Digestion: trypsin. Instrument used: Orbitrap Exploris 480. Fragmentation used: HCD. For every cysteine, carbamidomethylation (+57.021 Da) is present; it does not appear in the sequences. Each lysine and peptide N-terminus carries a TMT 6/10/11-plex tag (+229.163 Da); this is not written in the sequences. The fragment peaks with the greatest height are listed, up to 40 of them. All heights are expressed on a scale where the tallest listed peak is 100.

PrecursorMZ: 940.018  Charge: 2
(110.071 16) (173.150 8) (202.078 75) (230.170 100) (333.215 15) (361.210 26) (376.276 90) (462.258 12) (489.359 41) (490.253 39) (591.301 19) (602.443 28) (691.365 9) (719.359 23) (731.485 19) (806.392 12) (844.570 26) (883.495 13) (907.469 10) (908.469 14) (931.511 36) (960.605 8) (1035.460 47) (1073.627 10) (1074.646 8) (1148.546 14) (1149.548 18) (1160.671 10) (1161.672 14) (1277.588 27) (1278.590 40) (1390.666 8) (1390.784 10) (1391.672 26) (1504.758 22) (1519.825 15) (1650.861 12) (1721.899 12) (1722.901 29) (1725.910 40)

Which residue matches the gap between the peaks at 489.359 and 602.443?
Difference 113.084, in line with leucine or isoleucine (L/I) (residue mass 113.084).

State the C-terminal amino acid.
Lysine (K)

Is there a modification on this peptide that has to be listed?
Negative.

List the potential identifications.
METQSNDIEIIK
Est. probability: 99%

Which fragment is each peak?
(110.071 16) [?] (173.150 8) [?] (202.078 75) [?] (230.170 100) [cleaved tag] (333.215 15) [a1] (361.210 26) [b1] (376.276 90) [y1] (462.258 12) [a2] (489.359 41) [y2] (490.253 39) [b2] (591.301 19) [b3] (602.443 28) [y3] (691.365 9) [a4] (719.359 23) [b4] (731.485 19) [y4] (806.392 12) [b5] (844.570 26) [y5] (883.495 13) [?] (907.469 10) [?] (908.469 14) [?] (931.511 36) [?] (960.605 8) [?] (1035.460 47) [b7] (1073.627 10) [?] (1074.646 8) [?] (1148.546 14) [b8] (1149.548 18) [b8 isotope] (1160.671 10) [y8] (1161.672 14) [?] (1277.588 27) [b9] (1278.590 40) [b9 isotope] (1390.666 8) [b10] (1390.784 10) [?] (1391.672 26) [?] (1504.758 22) [?] (1519.825 15) [?] (1650.861 12) [?] (1721.899 12) [?] (1722.901 29) [?] (1725.910 40) [?]

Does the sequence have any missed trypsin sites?
The peptide contains none.